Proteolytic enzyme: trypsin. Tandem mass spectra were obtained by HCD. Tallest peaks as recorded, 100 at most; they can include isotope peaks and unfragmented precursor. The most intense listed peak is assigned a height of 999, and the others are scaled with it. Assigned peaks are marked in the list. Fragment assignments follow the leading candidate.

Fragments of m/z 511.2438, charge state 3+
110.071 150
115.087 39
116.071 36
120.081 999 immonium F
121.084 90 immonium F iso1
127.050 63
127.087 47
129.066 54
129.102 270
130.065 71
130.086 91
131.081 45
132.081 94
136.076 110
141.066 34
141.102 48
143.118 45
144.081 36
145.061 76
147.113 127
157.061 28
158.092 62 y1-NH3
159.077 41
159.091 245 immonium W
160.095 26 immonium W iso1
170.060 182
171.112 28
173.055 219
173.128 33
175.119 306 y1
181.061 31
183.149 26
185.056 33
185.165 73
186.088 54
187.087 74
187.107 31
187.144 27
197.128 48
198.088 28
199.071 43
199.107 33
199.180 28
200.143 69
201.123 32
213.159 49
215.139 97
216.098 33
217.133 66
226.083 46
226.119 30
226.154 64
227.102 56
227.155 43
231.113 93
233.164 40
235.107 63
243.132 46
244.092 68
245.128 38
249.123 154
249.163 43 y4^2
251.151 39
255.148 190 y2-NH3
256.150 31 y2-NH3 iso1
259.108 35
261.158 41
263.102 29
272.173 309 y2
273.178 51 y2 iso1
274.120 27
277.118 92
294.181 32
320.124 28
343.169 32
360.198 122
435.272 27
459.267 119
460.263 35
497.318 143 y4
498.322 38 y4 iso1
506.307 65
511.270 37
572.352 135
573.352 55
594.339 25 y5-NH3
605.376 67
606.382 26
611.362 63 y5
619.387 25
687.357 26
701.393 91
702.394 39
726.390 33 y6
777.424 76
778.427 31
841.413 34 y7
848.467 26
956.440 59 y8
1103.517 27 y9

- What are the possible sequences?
  #1 WIEFDDDNPKPR	99%